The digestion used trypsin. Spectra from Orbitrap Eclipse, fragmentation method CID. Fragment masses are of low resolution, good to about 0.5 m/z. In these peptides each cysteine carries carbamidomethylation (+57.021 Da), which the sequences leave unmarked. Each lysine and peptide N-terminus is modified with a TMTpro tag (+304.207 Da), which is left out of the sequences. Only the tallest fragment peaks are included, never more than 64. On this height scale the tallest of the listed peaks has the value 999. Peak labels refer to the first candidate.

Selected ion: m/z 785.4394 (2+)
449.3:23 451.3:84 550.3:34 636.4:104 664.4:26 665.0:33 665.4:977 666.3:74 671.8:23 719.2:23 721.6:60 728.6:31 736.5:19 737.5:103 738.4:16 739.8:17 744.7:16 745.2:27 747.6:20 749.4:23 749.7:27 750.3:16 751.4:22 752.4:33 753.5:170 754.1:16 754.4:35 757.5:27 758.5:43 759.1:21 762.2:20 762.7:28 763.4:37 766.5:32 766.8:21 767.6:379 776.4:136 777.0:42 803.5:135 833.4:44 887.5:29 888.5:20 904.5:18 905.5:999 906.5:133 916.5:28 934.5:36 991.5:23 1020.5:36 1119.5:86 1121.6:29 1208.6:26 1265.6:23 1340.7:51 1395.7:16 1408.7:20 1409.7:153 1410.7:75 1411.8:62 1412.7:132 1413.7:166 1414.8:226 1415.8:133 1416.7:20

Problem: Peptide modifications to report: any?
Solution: No, nothing to report.

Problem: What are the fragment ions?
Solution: b2+ 449.3, y1+ 451.3, b3+ 550.3, y3+ 636.4, b4+ 665.4, b4+ iso1 666.3, y4+ 737.5, y4+ iso1 738.4, parent-H2O++ 776.4, b6+ 833.4, y6-H2O+ 887.5, y6+ 905.5, y6+ iso1 906.5, b7-H2O+ 916.5, b7+ 934.5, b8+ 991.5, y7+ 1020.5, b9+ 1119.5, y8+ 1121.6, y9+ 1208.6

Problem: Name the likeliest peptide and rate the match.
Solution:
#1 GSTDPATGQK, probability 0.99

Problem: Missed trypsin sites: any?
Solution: None.

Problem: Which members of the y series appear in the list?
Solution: y1, y3, y4, y6, y7, y8 and y9.